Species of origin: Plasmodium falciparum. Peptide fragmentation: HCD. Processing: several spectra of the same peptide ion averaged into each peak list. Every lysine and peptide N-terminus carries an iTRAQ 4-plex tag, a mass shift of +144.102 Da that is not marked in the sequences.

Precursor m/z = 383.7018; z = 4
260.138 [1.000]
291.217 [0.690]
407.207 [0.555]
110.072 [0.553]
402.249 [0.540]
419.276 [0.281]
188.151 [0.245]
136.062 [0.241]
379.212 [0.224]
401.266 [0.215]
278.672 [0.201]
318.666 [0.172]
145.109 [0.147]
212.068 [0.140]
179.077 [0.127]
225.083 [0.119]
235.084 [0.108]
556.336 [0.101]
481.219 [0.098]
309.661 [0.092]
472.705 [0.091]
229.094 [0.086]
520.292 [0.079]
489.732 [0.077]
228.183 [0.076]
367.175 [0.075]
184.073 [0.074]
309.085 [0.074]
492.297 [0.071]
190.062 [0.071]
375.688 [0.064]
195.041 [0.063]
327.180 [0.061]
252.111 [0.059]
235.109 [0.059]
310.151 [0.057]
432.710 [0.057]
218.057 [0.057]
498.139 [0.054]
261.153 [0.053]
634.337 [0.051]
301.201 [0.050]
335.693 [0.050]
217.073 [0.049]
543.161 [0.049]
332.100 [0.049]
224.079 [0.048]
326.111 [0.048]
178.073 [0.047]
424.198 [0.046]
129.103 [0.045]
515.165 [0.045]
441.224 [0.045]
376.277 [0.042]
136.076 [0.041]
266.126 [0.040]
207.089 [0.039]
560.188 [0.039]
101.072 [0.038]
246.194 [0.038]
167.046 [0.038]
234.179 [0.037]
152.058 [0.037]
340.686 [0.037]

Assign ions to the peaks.
Q immonium 101.072 | H immonium 110.072 | whole tag 145.109 | int(NN) 229.094 | int(NH) 252.111 | b1 260.138 | int(HQ) 266.126 | y3++ 278.672 | y1 291.217 | y4-NH3++ 327.180 | y4++ 335.693 | y2-H2O 401.266 | y2-NH3 402.249 | b2 407.207 | y2 419.276 | y6-NH3++ 441.224 | a3 492.297 | b3 520.292 | y3 556.336 | b4 634.337

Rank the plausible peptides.
DFLNNNNHQK
Confidence: 0.99

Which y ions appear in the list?
y1, y2, y3 and y4.